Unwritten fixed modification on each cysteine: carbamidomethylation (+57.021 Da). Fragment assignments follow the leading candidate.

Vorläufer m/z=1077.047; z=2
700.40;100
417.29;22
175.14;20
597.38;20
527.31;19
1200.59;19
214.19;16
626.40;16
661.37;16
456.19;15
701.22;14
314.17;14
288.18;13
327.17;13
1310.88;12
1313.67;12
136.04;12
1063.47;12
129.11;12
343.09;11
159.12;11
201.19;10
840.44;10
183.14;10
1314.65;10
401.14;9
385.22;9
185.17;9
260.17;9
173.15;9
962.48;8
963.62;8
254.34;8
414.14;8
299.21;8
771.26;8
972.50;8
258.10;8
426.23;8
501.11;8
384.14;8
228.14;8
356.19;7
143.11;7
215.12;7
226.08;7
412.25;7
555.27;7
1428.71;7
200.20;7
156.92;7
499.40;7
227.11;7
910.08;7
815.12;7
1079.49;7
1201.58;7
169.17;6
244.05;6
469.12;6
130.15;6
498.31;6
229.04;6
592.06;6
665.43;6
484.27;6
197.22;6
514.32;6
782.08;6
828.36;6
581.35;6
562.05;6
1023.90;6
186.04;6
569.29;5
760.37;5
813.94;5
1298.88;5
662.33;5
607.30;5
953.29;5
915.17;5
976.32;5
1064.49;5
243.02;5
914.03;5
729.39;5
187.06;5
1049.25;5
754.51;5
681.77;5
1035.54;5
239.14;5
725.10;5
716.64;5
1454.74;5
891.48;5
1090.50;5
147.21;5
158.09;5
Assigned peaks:
175.14  y1
417.29  y3
700.40  y6
962.48  y8
1063.47  y9
1200.59  y10
1313.67  y11
1428.71  y12
813.94  y14^2+
914.03  y16^2+
143.11  b2
214.19  b3
327.17  b4
456.19  b5
527.31  b6
626.40  b7
840.44  b9
514.32  y4-18
299.21  a4
499.40  a6
701.22  y6 M+1
1064.49  y9 M+1
1201.58  y10 M+1
1314.65  y11 M+1
First choice: AAALEAVVDLHTFDPADLER
Reliability: 0.99
Modifications: none
Chemical formula: C95H149N25O32
Calculated mass: 2152.0800 Da
Matched intensity: 40%
Backbone bonds with an ion: 14 of 19
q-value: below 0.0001
Organism: Mycolicibacterium smegmatis

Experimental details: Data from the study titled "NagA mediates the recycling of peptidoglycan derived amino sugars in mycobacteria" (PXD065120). Source species: Mycolicibacterium smegmatis. Sample conditions: material: whole cells; medium: Middlebrook 7H9; time: mid-exponential phase (OD600 0.8); genotype: wild type. Digestion enzyme: trypsin. Acquired on Orbitrap Fusion. Fragments were measured at unit resolution, so match them within 0.5 m/z.